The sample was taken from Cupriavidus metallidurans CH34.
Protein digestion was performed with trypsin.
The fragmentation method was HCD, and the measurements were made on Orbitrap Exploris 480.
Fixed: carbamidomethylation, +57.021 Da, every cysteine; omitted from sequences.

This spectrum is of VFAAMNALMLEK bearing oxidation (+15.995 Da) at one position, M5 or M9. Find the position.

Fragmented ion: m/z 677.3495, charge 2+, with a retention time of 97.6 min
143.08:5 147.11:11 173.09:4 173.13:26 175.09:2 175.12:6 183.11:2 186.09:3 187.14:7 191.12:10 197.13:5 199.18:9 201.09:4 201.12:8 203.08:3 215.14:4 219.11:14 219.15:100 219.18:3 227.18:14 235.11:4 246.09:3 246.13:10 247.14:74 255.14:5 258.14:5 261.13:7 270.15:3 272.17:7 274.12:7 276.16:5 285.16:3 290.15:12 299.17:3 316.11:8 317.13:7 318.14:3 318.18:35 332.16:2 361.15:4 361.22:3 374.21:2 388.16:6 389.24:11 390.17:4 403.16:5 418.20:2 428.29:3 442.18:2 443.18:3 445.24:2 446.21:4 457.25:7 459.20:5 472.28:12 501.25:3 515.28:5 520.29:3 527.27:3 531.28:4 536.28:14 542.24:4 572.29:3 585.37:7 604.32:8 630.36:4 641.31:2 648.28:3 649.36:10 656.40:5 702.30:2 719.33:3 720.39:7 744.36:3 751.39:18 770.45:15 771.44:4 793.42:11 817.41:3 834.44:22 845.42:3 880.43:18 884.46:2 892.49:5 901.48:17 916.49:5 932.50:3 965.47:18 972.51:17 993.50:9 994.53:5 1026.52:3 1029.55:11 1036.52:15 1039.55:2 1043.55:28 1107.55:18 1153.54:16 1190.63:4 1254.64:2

y4 at 536.28, y5 at 649.36 and y7 at 834.44 will fit M9 but will not fit M5. The modification sits at M9, so the peptide is VFAAMNALM(ox)LEK.

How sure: very strong, 99%
Annotation:
| m/z | ion |
|---|---|
| 147.11 | y1 |
| 219.15 | a2 |
| 247.14 | b2 |
| 258.14 | y2-H2O |
| 274.12 | int(AAM) |
| 276.16 | y2 |
| 290.15 | int(FAA) |
| 299.17 | int(NAL) |
| 317.13 | int(AMN) |
| 318.18 | b3 |
| 332.16 | int(ALM(ox)) |
| 388.16 | int(AAMN) |
| 389.24 | y3 |
| 390.17 | int(M(ox)LE) |
| 446.21 | int(NALM(ox)) |
| 472.28 | y4-CH4SO |
| 536.28 | y4 |
| 585.37 | y5-CH4SO |
| 649.36 | y5 |
| 656.40 | y6-CH4SO |
| 720.39 | y6 |
| 817.41 | y7-NH3 |
| 834.44 | y7 |
| 901.48 | y8-CH4SO |
| 965.47 | b9 |
| 972.51 | y9-CH4SO |
| 1036.52 | y9 |
| 1043.55 | y10-CH4SO |
| 1107.55 | y10 |
| 1190.63 | y11-CH4SO |
| 1254.64 | y11 |
Probably co-isolated: TVCLEFFGQPR (2+, m/z 677.33): y1 175.12, b2 201.12, y2 272.17, b3 361.15, y4 457.25, y6 751.39, y7 880.43, y9 1153.54